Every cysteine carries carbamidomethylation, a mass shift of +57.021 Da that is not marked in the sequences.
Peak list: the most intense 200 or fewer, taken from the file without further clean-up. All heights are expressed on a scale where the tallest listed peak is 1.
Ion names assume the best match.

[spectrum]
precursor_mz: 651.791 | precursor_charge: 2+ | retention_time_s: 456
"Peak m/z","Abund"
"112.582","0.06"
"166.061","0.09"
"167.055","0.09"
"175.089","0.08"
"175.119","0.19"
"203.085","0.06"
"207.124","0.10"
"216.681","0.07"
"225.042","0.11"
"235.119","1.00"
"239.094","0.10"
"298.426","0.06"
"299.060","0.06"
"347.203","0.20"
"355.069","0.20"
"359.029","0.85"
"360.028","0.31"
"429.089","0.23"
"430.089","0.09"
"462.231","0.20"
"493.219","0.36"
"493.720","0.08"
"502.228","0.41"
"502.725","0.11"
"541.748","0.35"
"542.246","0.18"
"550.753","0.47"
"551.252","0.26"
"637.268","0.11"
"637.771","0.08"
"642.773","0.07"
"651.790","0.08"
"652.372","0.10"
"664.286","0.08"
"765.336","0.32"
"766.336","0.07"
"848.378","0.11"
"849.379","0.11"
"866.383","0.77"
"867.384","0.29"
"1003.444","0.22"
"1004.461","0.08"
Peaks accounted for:
mz,ion
175.119,y1
347.203,y3
462.231,y4
664.286,y6
765.336,y7
866.383,y8
1003.444,y9
502.228,y9++
550.753,y10++
203.085,b2
848.378,y8-H2O
493.219,y9-H2O++
541.748,y10-H2O++
175.089,a2
651.790,parent++
207.124,internal-PH-CO
235.119,internal-PH
493.720,y9-H2O++ isotope
502.725,y9++ isotope
542.246,y10-H2O++ isotope
551.252,y10++ isotope
766.336,y7 isotope
849.379,y8-H2O isotope
867.384,y8 isotope
Suggested sequence: MAPHTTSDDATR
Probability correct: 99%
Modified residues: none | Molecular formula: C51H83N17O21S | Calculated monoisotopic mass: 1301.5670 Da | Intensity explained: 69% | Backbone bonds with an ion: 8 of 11 | Taxon: Frankia alni | Measured neutral mass: 1301.567 Da

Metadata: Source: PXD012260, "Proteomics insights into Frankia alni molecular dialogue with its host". The origin of the sample is Frankia alni ACN14a. The sample: strain: ACN14a. The peptides result from digestion with trypsin. Source instrument: Q Exactive.